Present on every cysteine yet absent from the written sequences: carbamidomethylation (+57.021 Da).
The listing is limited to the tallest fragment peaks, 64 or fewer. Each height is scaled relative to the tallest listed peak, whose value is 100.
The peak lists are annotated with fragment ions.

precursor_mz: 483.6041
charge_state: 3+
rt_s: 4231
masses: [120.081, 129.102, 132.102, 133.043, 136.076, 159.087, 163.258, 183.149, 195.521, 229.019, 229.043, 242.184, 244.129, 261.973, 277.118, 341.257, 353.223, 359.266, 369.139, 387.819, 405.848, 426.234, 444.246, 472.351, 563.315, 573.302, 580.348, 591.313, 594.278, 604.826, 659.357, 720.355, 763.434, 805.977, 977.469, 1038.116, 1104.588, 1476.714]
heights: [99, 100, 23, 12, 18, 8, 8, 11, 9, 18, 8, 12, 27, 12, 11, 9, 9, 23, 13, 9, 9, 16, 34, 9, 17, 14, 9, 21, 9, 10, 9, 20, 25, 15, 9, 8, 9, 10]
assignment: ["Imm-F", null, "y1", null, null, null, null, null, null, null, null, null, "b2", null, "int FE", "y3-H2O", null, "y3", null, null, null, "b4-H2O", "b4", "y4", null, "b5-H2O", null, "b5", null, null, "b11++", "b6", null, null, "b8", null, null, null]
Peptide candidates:
1. KDTVFEEQIKVL, 99%
Molecular formula: C66H109N15O21 | Calculated mass: 1447.7922 Da | Bond coverage: 7 of 11 | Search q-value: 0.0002 | Species: Homo sapiens | Order taken from the database: K1-D2, T3-V4, E7-Q8, K10-V11

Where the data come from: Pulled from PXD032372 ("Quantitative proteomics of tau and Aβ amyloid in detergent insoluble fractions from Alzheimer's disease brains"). Source species: Homo sapiens. Conditions of this sample: material: frontal cortex; clinical group: Alzheimer's disease. Cleaved with Lys-N. Instrument: Orbitrap Eclipse, HCD.